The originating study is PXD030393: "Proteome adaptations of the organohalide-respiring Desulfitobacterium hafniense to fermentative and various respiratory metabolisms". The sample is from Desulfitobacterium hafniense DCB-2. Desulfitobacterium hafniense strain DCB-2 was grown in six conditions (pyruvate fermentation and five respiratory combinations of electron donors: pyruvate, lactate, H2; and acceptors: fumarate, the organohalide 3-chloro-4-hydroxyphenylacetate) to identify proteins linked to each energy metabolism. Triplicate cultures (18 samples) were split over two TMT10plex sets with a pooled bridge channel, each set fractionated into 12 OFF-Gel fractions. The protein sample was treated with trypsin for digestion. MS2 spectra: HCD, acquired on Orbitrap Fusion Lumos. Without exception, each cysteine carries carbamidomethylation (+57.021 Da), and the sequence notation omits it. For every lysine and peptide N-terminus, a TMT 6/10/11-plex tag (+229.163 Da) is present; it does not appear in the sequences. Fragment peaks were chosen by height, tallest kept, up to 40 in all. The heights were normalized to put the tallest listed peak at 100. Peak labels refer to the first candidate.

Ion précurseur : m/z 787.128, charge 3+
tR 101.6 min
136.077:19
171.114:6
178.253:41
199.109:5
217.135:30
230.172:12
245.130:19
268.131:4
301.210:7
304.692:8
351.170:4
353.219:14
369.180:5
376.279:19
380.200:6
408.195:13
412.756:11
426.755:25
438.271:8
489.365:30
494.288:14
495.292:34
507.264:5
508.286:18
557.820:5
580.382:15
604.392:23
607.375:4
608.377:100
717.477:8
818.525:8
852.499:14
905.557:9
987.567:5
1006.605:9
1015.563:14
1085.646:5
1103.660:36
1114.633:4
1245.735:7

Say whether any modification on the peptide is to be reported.
Modifications to report: none.

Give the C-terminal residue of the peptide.
K, lysine.

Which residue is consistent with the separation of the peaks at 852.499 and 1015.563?
The difference is 163.064, which corresponds to tyrosine (Y), residue mass 163.063.

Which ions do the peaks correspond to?
376.28: y1 +K, 489.37: y2 +L, 604.39: y3 +D, 717.48: y4 +I, 818.53: y5 +T, 905.56: y6 +S, 1006.61: y7 +T, 1103.66: y8 +P, 1245.74: y10 +AA, 301.21: b1 +A, 438.27: b2 +H, 495.29: b3 +G, 608.38: b4 +I, 304.69: b4^2, 353.22: b5^2 +P, 852.50: b6 +F, 426.76: b6^2, 1015.56: b7 +Y, 508.29: b7^2, 1114.63: b8 +V, 557.82: b8^2, 1085.65: y8-H2O, 580.38: a4, 987.57: a7, 171.11: GI internal, 199.11: PT internal, 217.14: PF-CO internal, 245.13: PF internal, 408.20: PFY internal, 507.26: PFYV internal, 136.08: Imm-Y, 230.17: whole tag

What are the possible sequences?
{"AHGIPFYVAAPTSTIDLK": "99%"}

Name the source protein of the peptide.
Methylthioribose-1-phosphate isomerase (mtnA, B8FRM1), residues 258 to 275.

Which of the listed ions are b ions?
b1, b2, b3, b4, b5, b6, b7 and b8.

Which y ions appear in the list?
y1, y2, y3, y4, y5, y6, y7, y8 and y10.

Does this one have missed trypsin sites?
Missed cleavages: none.